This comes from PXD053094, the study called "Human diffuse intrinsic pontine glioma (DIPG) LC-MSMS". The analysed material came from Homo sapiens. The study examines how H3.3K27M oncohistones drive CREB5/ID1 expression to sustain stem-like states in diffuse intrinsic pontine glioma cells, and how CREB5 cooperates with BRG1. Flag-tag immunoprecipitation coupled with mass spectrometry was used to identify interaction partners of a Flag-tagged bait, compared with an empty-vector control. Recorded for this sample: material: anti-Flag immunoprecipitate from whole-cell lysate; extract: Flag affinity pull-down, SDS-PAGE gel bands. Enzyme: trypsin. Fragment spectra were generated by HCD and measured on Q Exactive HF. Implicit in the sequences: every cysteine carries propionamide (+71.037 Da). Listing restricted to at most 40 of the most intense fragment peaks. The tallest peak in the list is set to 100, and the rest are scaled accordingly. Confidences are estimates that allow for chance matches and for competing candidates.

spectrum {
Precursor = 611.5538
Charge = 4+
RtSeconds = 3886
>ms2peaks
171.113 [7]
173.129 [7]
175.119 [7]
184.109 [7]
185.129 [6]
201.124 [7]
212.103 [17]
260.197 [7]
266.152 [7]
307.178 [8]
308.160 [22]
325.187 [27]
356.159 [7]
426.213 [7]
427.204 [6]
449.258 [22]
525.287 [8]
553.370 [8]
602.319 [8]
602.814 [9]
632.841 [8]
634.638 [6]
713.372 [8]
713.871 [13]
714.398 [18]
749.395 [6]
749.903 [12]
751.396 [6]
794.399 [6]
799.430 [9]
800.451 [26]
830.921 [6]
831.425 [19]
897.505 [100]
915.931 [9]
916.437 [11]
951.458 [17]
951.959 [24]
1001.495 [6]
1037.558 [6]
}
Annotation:
260.197	y2
714.398	y6
915.931	y15++
951.458	y16++
634.638	y16+++
308.160	b3-CH4SO
916.437	y15++ M+1
951.959	y16++ M+1
Proposed peptides:
1. [-17.0265]-QM[+15.9949]IAVADENQNHHLEPEEVLK (0.60)